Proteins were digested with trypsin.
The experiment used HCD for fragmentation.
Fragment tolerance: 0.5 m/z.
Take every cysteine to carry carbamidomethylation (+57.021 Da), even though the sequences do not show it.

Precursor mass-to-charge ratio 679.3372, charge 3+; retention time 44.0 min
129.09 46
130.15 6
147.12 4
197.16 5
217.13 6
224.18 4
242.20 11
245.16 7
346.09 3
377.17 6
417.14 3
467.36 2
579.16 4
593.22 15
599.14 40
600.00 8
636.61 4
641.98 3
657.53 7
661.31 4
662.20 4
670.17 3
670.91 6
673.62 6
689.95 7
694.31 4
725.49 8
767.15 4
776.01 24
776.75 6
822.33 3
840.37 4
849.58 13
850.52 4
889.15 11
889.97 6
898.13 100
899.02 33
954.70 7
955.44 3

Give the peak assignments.
y1 +K (147.12), y3 +TE (377.17), y5 +SD (579.16), y6 +D (694.31), y7 +K (822.33), y12++ (661.31), y13++ +G (689.95), y14++ +A (725.49), y15++ +T (776.01), y16++ +F (849.58), y17++ +P (898.13), y18++ +L (954.70), b2 +KL (242.20), y1-H2O (129.09), y17-H2O++ (889.15), y17-H2O+++ (593.22), b2-H2O (224.18), y17+++ or b12-H2O++ (599.14)

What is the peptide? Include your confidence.
KLPFTAGANGEQKDSDTEK
Posterior probability: 99%

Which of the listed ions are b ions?
b2.

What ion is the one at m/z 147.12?
mz=147.12; ion=y1; description=the last residue (K), charge 1+